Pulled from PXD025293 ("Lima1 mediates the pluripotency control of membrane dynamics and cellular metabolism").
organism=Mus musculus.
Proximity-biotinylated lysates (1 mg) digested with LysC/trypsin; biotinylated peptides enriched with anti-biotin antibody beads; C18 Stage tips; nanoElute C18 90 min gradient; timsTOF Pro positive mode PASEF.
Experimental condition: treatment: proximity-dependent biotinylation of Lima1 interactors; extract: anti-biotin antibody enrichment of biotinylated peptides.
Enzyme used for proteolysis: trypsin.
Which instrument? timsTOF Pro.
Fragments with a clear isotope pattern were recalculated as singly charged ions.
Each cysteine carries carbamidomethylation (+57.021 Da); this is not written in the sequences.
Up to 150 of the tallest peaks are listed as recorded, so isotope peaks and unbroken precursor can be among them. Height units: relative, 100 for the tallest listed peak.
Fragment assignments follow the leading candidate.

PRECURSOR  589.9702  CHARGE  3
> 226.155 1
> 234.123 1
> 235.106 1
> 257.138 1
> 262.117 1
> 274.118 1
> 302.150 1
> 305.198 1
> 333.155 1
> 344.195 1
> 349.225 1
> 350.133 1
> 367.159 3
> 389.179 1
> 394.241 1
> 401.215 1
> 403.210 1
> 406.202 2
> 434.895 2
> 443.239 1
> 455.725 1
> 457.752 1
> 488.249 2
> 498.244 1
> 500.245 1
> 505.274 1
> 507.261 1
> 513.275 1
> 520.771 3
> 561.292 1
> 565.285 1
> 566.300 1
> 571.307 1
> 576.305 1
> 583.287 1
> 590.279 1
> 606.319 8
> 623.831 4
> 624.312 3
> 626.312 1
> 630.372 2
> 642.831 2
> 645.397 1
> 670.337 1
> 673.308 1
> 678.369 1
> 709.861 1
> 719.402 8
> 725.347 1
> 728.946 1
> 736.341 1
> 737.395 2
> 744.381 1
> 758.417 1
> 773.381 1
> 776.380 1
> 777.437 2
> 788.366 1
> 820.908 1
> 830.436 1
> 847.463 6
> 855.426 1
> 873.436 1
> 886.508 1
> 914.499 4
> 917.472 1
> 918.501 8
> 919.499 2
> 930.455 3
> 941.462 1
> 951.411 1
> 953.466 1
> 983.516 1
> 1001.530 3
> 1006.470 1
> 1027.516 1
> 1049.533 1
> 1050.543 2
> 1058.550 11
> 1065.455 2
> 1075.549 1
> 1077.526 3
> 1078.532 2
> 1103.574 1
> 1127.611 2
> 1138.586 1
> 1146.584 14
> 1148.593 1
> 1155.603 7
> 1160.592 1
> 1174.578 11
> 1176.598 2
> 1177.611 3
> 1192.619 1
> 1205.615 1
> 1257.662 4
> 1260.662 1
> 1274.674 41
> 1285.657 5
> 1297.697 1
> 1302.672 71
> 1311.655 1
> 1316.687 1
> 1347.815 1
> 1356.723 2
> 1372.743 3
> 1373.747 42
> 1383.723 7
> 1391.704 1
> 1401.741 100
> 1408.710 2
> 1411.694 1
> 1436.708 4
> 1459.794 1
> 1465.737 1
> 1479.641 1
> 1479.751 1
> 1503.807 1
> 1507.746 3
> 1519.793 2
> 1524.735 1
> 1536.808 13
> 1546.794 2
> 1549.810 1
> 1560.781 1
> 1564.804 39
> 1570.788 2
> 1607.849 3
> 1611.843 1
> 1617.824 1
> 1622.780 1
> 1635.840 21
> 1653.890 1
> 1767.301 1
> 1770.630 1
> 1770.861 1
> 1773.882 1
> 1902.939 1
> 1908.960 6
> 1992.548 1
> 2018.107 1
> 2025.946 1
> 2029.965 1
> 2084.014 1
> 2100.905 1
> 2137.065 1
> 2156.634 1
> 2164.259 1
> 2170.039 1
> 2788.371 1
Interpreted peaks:
367.159: y3 +YAN
226.155: b2 +KP
394.241: b4 +PA
630.372: b6 +HV
777.437: b7 +F
914.499: b8 +H
457.752: b8 2+
1001.530: b9 +S
1058.550: b10 +G
1155.603: b11 +P
1302.672: b12 +F
1401.741: b13 +V
1564.804: b14 +Y
1635.840: b15 +A
350.133: y3-NH3
1524.735: y14-H2O
1622.780: y15-NH3
305.198: b3-H2O
983.516: b9-H2O
520.771: b10-H2O 2+
1138.586: b11-NH3
642.831: b12-H2O 2+
1383.723: b13-H2O
1546.794: b14-H2O
1617.824: b15-H2O
886.508: a8
1127.611: a11
1274.674: a12
1373.747: a13
1536.808: a14
1607.849: a15
235.106: internal-YA
302.150: internal-GPF
344.195: internal-PFV
389.179: internal-SGPF
401.215: internal-GPFV
403.210: internal-PPAH
507.261: internal-PFVY
Call: KPPAHVFHSGPFVYAN
Chance of being right: 0.99
Modified residues: none
Elemental formula: C85H118N22O20
Calculated monoisotopic mass: 1766.8893 Da
Share of listed intensity explained: 68%
Bonds covered: 12 of 15
Protein: L-threonine 3-dehydrogenase, mitochondrial (Tdh, Q8K3F7)
Neutral mass: 1766.889 Da
Peptide ends: one end was not made by the enzyme
Residues the ladder does not order: K1-P2, P3-A4, H5-V6